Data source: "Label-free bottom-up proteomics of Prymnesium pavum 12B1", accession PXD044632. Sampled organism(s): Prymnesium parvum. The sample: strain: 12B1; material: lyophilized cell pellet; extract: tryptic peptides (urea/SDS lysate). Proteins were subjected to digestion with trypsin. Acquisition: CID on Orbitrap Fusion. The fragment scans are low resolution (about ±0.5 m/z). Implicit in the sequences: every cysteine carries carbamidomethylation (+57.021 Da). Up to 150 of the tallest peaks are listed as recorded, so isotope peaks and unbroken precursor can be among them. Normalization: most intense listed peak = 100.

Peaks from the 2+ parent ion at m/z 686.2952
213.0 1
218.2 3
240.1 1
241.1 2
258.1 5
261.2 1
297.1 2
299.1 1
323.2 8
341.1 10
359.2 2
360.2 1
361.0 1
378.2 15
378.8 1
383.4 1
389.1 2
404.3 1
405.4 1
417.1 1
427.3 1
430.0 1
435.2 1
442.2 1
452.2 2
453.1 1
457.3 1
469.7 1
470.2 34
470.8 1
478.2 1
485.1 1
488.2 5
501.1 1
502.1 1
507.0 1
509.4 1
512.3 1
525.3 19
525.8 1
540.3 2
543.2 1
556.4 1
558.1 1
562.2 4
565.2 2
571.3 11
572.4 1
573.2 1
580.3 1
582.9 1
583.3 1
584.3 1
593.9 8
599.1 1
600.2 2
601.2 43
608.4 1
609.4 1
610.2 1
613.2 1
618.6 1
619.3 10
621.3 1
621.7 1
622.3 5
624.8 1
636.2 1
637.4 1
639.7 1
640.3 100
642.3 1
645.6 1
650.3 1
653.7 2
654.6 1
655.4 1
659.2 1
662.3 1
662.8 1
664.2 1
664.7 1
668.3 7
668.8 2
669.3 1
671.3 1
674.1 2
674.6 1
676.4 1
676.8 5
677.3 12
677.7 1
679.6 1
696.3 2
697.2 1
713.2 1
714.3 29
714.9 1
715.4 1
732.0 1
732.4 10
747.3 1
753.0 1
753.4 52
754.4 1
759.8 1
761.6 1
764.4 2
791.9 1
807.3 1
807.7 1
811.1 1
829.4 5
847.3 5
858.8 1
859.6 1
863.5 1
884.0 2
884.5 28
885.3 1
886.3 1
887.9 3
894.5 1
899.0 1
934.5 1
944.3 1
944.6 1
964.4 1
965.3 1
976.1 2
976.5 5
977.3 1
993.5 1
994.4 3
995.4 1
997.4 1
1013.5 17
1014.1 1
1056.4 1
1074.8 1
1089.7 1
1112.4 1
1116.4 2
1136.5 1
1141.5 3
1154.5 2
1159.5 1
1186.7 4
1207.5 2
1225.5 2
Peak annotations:
  218.2 y(2)
  378.2 y(3)
  525.3 y(4)
  640.3 y(5)
  753.4 y(6)
  884.5 y(7)
  1013.5 y(8)
  1141.5 y(9)
  571.3 y(9)++
  488.2 b(4)
  619.3 b(5)
  732.4 b(6)
  847.3 b(7)
  994.4 b(8)
  622.3 y(5)-H2O
  341.1 b(3)-H2O
  470.2 b(4)-H2O
  601.2 b(5)-H2O
  714.3 b(6)-H2O
  829.4 b(7)-H2O
  976.5 b(8)-H2O
  677.3 parent-H2O++
  754.4 y(6) M+1
  885.3 y(7) M+1
Suggested sequence: ETQEMIDFCAK (confidence 99%)
Modifications: only the fixed ones | Molecular formula: C57H90N14O21S2 | Theoretical neutral mass: 1370.5846 Da | Explained intensity: 71% | Bond coverage: 8 of 10 | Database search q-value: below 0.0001 | Species: Prymnesium parvum | Measured neutral mass: 1370.576 Da | Order taken from the database: E1-T2, A10-K11